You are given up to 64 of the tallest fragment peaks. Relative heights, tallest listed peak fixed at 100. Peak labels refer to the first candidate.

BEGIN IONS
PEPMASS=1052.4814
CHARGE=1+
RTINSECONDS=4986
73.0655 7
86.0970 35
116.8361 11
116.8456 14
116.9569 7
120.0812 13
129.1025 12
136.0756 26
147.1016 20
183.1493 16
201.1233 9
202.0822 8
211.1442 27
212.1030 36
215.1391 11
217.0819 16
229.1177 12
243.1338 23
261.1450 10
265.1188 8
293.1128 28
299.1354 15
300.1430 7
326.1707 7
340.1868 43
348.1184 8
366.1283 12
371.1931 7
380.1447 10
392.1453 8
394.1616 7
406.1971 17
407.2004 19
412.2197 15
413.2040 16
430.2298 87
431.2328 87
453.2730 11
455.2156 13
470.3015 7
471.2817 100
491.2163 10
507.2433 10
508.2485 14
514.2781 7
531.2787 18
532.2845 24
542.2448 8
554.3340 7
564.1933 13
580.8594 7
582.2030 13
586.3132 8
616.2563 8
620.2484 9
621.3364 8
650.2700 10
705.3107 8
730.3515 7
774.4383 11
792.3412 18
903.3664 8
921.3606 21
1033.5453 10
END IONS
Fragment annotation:
imm(L/I)	86.0970
imm(Y)	136.0756
b2	217.0819
y2-18	243.1338
y2	261.1450
int. DPL	326.1707
int. PLE	340.1868
int. YSD-18	348.1184
int. YSD	366.1283
b3	380.1447
int. SDPL	413.2040
y4-18	453.2730
int. DPLE	455.2156
y4	471.2817
b5-18	564.1933
b5	582.2030
y5	586.3132
b7	792.3412
b8-18	903.3664
Top hit: SEYSDPLEL, confident, 99%
Calculated mass: 1051.4710 Da | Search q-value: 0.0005 | From protein: Leukocyte immunoglobulin-like receptor subfamily A member 2 (LILRA2, Q8N149) | Location: 106-114 | Precursor neutral mass: 1051.474 Da | Residues the ladder does not order: S1-E2, P6-L7, E8-L9

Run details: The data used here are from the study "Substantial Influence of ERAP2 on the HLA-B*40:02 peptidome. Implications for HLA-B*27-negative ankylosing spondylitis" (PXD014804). Sample from Homo sapiens. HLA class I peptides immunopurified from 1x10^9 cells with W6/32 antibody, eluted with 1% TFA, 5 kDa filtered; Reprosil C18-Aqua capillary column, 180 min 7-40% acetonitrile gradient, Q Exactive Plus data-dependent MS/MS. Experimental condition: strain: HMy2.C1R transfected with HLA-B*40:02; material: B lymphoblastoid cells; extract: HLA class I-bound peptides (W6/32 immunoaffinity, acid elution). Take into account that no protease digestion was applied to these peptides. Fragmentation type: HCD.